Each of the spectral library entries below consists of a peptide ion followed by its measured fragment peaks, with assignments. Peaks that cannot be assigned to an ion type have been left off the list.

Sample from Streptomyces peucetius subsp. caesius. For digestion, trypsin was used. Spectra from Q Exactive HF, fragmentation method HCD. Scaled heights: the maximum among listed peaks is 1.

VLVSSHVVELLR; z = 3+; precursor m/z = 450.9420
(110.0716 0.365) imm H
(158.0925 0.059) y1-17
(159.1127 0.054) int VS-28
(175.1192 0.342) y1
(185.1650 1.000) a2
(187.1076 0.042) int VS
(197.1034 0.047) int SH-28
(209.1404 0.089) int HV-28
(213.1599 0.280) b2
(225.0987 0.162) int SH
(237.1339 0.094) int HV
(271.1763 0.055) y2-17
(294.1187 0.048) int SSH-18
(312.1309 0.167) int SSH
(401.2878 0.120) y3
(411.1990 0.174) int VSSH
(433.2672 0.268) y7^2
(476.7829 0.089) y8^2
(520.2993 0.204) y9^2
(530.3308 0.185) y4
(569.8343 0.155) y10^2
(629.3985 0.663) y5
(728.4668 0.559) y6
(865.5193 0.107) y7
(952.5618 0.090) y8
(1039.5874 0.158) y9
Conf.: secure

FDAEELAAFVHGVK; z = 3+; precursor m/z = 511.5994
(110.0717 0.078) imm H
(120.0811 1.000) imm F
(129.1025 0.055) y1-18
(130.0865 0.037) y1-17
(147.1131 0.058) y1
(159.0762 0.084) int DA-28
(173.0923 0.116) int AE-28
(185.1284 0.027) int LA
(187.0715 0.083) int DA
(195.0894 0.045) int HG
(201.0869 0.162) int AE
(215.1394 0.058) int EL-28
(235.1077 0.152) a2
(241.0817 0.037) int EE-18
(243.1339 0.026) int EL
(259.0923 0.082) int EE
(263.1029 0.216) b2
(294.1566 0.090) int VHG
(303.2028 0.091) y3
(316.1141 0.060) int DAE
(330.1292 0.085) int AEE
(334.1391 0.042) b3
(343.7035 0.028) y6^2
(440.2623 0.191) y4
(445.1562 0.048) int DAEE
(539.3312 0.093) y5
(686.4005 0.123) y6
(757.4350 0.167) y7
(828.4729 0.187) y8
(941.5516 0.068) y9
(1070.5920 0.031) y10
Conf.: secure

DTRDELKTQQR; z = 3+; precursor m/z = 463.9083
(101.0712 0.079) imm Q
(158.0928 0.082) y1-17
(175.1189 0.313) y1
(303.1783 0.157) y2
(373.1825 0.115) b3
(414.2097 0.067) y3-17
(425.5671 0.159) y10^3
(425.9002 0.180) y10^3 M+1
(431.2354 0.225) y3
(457.8987 0.077) precursor-18^3
(458.2266 0.069) precursor-17^3
(502.2267 0.178) int TRDE
(532.2852 1.000) y4
(589.2591 0.112) a5
(617.2518 0.502) b5
(660.3748 0.133) y5
(702.3405 0.151) a6
(730.3328 0.222) b6
(858.4484 0.063) b7
Conf.: secure

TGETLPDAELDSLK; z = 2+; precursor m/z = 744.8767
(129.1026 0.064) y1-18
(131.0817 0.066) a2
(159.0767 0.277) b2
(187.0715 0.078) int GE
(187.1441 0.073) int TL-28
(201.1234 0.057) int SL
(213.0872 0.204) int PD
(215.1398 0.082) int TL
(231.0976 0.078) int ET
(270.1086 0.172) b3-18
(284.1241 0.055) int PDA
(288.1193 0.223) b3
(347.2287 0.070) y3
(371.1565 0.225) b4-18
(389.1668 0.133) b4
(413.1654 0.079) int PDAE
(462.2554 0.077) y4
(474.2579 0.055) a5
(484.2404 0.105) b5-18
(494.2526 0.101) y9^2
(502.2531 0.063) b5
(575.3427 0.083) y5
(641.2824 0.108) int PDAELD
(775.4197 0.137) y7
(890.4559 0.065) y8
(987.4997 1.000) y9
(1100.5752 0.079) y10
(1201.6257 0.091) y11
Conf.: secure